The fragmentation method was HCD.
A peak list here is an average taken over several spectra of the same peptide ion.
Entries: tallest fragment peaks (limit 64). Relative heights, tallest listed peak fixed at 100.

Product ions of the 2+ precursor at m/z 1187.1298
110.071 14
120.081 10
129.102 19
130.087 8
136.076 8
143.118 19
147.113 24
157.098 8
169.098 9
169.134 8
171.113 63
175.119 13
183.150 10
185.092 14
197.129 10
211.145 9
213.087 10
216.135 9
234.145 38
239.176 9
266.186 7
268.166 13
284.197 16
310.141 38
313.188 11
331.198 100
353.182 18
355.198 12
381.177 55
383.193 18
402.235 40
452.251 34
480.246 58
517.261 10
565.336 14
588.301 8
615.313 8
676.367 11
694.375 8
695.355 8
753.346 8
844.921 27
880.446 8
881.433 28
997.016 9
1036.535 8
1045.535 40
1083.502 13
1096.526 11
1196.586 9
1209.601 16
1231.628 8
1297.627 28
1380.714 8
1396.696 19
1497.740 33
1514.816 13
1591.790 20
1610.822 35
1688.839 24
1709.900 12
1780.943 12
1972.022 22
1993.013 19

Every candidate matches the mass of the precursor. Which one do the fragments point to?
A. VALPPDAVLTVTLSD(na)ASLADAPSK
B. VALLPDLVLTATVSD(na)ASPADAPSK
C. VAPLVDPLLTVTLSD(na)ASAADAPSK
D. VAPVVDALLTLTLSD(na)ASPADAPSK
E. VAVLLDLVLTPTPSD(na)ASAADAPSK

Which one? A, VALPPDAVLTVTLSD(na)ASLADAPSK. Number of matched b and y ions: 21 for A, 10 for B, 11 for C, 9 for D and 8 for E.

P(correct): 0.99
Peak assignments:
  331.20 y(3)
  171.11 b(2)
  480.25 PPDAV internal
  381.18 PPDA internal
  1045.54 y(21)²⁺
  402.24 y(4)
  234.15 y(2)
  310.14 PPD internal
  1610.82 y(16)
  1497.74 y(15)
  1297.63 y(13)
  147.11 y(1)
  1972.02 b(20)
  1396.70 y(14)
  143.12 a(2)
  1993.01 y(20)
  129.10 y(1)-H2O
  383.19 PDAV internal
  284.20 b(3)
  185.09 PS internal
  1514.82 b(15)
  1083.50 y(11)
  1780.94 y(18)
  1709.90 y(17)
  313.19 y(3)-H2O
  183.15 LP-CO internal
  213.09 PD internal
  517.26 y(5)
  1196.59 y(12)
  997.02 y(20)²⁺
  216.14 y(2)-H2O
  211.15 LP internal
  169.10 AP internal
  1036.54 y(21)-H2O²⁺
  588.30 y(6)
  130.09 y(1)-NH3
  157.10 PS-CO internal
  266.19 b(3)-H2O